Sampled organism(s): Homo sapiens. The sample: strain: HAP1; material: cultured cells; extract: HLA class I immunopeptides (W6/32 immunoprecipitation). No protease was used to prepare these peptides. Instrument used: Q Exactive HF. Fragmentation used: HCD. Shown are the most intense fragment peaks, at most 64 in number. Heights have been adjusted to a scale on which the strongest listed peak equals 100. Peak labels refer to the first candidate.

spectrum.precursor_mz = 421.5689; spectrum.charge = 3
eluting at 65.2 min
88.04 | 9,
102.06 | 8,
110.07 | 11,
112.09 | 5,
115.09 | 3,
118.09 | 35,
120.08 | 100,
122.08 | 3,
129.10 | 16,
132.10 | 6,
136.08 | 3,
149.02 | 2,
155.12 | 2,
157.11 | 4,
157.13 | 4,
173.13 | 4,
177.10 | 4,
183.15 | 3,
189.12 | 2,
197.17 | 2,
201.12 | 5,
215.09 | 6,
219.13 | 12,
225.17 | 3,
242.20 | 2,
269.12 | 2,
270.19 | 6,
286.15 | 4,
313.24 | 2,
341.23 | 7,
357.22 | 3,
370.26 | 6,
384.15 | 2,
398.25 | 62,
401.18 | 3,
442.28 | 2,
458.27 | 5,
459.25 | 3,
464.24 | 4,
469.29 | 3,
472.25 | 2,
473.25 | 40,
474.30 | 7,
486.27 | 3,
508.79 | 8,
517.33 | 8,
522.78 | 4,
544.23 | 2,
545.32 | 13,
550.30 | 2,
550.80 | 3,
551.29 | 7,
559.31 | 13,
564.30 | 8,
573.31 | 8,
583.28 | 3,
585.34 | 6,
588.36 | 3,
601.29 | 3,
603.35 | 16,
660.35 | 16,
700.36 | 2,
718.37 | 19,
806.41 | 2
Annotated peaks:
y1: 118.09
y2: 219.13
y4: 474.30
y5: 603.35
y6: 718.37
b2: 270.19
b3: 341.23
b4: 398.25
b5: 545.32
b6: 660.35
b8^2+: 473.25
b9^2+: 522.78
b10^2+: 573.31
y2-H2O: 201.12
y5-H2O: 585.34
y6-H2O: 700.36
b8-H2O^2+: 464.24
b10-H2O^2+: 564.30
a2: 242.20
a3: 313.24
a4: 370.26
a5: 517.33
internal ER: 286.15
internal RVT: 357.22
internal DER: 401.18
internal ERVT: 486.27
imm(D): 88.04
imm(E): 102.06
imm(R-NH3): 112.09
imm(F): 120.08
Match: RIAGFDERVTV
Assignment confidence: high
Elemental formula: C55H91N17O17; Monoisotopic mass: 1261.6779 Da; Intensity explained: 75%; Bond coverage: 9 of 10; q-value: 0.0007; Protein match: DNA-dependent protein kinase catalytic subunit (PRKDC, P78527); Residues: 3718-3728; Observed mass: 1261.685 Da